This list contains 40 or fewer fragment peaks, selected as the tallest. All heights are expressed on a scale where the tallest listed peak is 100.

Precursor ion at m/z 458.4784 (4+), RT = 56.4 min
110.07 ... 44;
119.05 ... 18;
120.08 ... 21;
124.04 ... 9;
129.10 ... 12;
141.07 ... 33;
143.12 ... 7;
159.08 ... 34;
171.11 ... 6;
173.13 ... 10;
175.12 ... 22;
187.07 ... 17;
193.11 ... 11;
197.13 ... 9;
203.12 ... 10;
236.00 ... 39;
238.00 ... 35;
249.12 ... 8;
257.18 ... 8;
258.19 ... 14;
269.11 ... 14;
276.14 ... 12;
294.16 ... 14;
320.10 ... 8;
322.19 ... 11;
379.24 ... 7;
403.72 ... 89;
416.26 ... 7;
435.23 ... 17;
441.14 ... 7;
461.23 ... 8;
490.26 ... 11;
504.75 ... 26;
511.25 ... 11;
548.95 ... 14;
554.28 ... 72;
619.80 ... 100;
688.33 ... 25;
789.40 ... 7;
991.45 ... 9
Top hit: GELGVHMVSDGGTRPYR [99%]
Formula: C77H123N25O25S | Theoretical neutral mass: 1829.8843 Da | Mass error: +0.1 ppm | Matched intensity: 64% | Backbone bonds with an ion: 10 of 16 | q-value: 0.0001 | Source protein: NADH-quinone oxidoreductase subunit D (nuoD, P9WJH5) | Species: Mycobacterium tuberculosis | Residues whose order the peaks leave open: G1-E2, G4-V5, G11-R14, P15-Y16
Fragment assignments: {"175.12": "y1+", "435.23": "y3+", "403.72": "y7++", "461.23": "y8++", "504.75": "y9++", "554.28": "y10++", "619.80": "y11++", "688.33": "y12++", "511.25": "y14+++", "548.95": "y15+++", "187.07": "b2+", "789.40": "y7-NH3+", "991.45": "y9-NH3+", "159.08": "a2+", "143.12": "int. LG-CO", "171.11": "int. LG", "269.11": "int. HM", "294.16": "int. GVH", "110.07": "immonium H"}

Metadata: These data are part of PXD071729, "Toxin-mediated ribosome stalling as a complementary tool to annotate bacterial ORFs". organism=Mycobacterium tuberculosis H37Rv. Cleaved with trypsin. Analysis was carried out on Orbitrap Eclipse.